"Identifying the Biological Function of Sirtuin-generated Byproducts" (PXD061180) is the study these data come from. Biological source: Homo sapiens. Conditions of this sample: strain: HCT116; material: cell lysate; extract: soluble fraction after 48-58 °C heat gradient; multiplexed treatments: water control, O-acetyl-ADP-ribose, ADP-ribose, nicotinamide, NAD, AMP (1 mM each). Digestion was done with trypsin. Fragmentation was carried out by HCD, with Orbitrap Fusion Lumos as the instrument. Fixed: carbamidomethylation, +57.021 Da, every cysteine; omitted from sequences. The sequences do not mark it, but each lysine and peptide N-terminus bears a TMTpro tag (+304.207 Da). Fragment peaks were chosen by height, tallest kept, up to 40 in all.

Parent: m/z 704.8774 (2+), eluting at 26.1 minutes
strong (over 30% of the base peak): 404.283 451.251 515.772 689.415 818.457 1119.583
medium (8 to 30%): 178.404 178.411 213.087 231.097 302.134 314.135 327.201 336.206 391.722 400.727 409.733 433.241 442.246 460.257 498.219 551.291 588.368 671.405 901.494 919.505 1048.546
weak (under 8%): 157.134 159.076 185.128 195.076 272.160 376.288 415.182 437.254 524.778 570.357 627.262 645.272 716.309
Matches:
- VPSTETEALAS, high
Formula: C54[13C]7H102N12[15N]2O23; Monoisotopic mass: 1407.7418 Da; Precursor error: -1.1 ppm; Matched intensity: 52%; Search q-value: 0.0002; Protein's organism: Homo sapiens; Peptide ends: one end was not made by the enzyme
Fragment ions:
- internal-AL-CO, 157.134
- y2-H2O, 159.076
- internal-AL, 185.128
- internal-TE-H2O, 213.087
- internal-TE, 231.097
- y3-H2O, 272.160
- internal-TEA, 302.134
- a1, 376.288
- b1, 404.283
- internal-PSTE, 415.182
- b3-H2O, 570.357
- b3, 588.368
- internal-PSTETE, 645.272
- b4-H2O, 671.405
- b4, 689.415
- b5, 818.457
- b6-H2O, 901.494
- b6, 919.505
- b7, 1048.546
- b8, 1119.583